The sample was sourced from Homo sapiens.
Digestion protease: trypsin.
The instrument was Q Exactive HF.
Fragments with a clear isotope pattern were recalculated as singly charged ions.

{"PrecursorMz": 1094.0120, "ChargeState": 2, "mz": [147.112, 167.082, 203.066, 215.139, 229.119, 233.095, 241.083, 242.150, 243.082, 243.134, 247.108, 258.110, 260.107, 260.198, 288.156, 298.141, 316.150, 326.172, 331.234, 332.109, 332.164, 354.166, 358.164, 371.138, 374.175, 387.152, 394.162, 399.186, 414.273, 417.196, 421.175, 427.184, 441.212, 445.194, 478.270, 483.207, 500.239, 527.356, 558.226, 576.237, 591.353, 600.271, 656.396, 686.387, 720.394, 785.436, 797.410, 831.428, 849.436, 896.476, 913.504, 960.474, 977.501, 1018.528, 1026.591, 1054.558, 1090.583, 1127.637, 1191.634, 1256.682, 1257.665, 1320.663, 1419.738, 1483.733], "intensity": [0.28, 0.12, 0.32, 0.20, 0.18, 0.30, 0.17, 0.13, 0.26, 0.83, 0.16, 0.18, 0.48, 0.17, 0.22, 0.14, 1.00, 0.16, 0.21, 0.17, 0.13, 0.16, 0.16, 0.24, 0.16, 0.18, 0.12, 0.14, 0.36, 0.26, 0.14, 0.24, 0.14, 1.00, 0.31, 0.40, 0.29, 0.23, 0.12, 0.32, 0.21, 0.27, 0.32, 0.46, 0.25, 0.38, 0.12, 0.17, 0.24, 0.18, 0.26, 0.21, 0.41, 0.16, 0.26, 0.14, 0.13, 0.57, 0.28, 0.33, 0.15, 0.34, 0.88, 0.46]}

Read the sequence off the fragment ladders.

The neutral mass calculated from the precursor m/z 1094.0120 and charge 2+ is 2186.009 Da.

The y series is read from the C-terminus and starts from water plus a proton (19.018):
y1 147.112: +128.094 = K
y2 260.198: +113.086 = L/I
y3 331.234: +71.036 = A
y4 478.270: +147.036 = M(+15.99)
y5 591.353: +113.083 = L/I
y6 720.394: +129.041 = E
y7 849.436: +129.042 = E
y8 977.501: +128.065 = Q
y9 1090.583: +113.082 = L/I
y10 1191.634: +101.051 = T
y11 1320.663: +129.029 = E
y12 1483.733: +163.070 = Y
Spacing between the final y ion and MH+: 703.28 = an unread stretch

b ladder from the N-terminus, baseline proton = 1.007:
b2 203.066: +202.059 = maybe A + M, or C + V, or D + S; order not shown
b3 316.150: +113.084 = L/I
b4 445.194: +129.044 = E
b5 576.237: +131.043 = M

From b 576.237, y 1483.733 and the neutral mass: 128.05 = Q

Combined: [202.059]LEMQYETLQEELM(+15.99)ALK. These steps give only the mass of each gap. Mass does not tell L from I, so L stands for either.

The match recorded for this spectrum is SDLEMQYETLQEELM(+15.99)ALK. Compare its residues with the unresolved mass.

The gap of 202.059 is SD, calculated 202.059.
The whole peptide comes to 2186.012 Da, against 2186.009 measured.

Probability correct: 99%
Explained peaks: [(147.112, "y1"), (203.066, "b2"), (260.198, "y2"), (288.156, "a3"), (298.141, "b3-H2O"), (316.150, "b3"), (331.234, "y3"), (332.164, "internal LM(+15.99)A"), (358.164, "internal DLE"), (374.175, "internal LEM"), (387.152, "internal QEE"), (394.162, "internal YET"), (414.273, "y4-CH4SO"), (417.196, "a4"), (421.175, "internal QYE"), (427.184, "b4-H2O"), (445.194, "b4"), (478.270, "y4"), (500.239, "internal LQEE"), (527.356, "y5-CH4SO"), (558.226, "b5-H2O"), (576.237, "b5"), (591.353, "y5"), (656.396, "y6-CH4SO"), (720.394, "y6"), (785.436, "y7-CH4SO"), (831.428, "y7-H2O"), (849.436, "y7"), (913.504, "y8-CH4SO"), (960.474, "y8-NH3"), (977.501, "y8"), (1090.583, "y9"), (1127.637, "y10-CH4SO"), (1191.634, "y10"), (1256.682, "y11-CH4SO"), (1320.663, "y11"), (1419.738, "y12-CH4SO"), (1483.733, "y12")]